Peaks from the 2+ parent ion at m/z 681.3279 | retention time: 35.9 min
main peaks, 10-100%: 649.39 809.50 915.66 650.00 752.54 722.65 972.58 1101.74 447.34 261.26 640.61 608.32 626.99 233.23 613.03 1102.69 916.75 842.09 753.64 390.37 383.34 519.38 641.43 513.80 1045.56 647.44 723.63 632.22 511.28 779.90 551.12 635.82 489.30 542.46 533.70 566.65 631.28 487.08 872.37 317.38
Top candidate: M[Oxidation]LEYSGPGH[Carbamidomethyl]GIK [moderate]
Peak assignments: 233.23 = a2, 261.26 = b2, 317.38 = y3, 390.37 = b3, 487.08 = y9^2, 511.28 = y4, 640.61 = b5, 722.65 = y7, 723.63 = y7 iso1, 809.50 = y8, 972.58 = y9, 1045.56 = b9, 1101.74 = y10

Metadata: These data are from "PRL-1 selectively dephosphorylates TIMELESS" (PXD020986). The origin of the sample is Drosophila melanogaster. Sample details: strain: S2; material: cells, immunoprecipitated gel band. Protease used: trypsin. Data were collected with CID fragmentation on LTQ Orbitrap Elite. The fragment scans are low resolution (about ±0.5 m/z).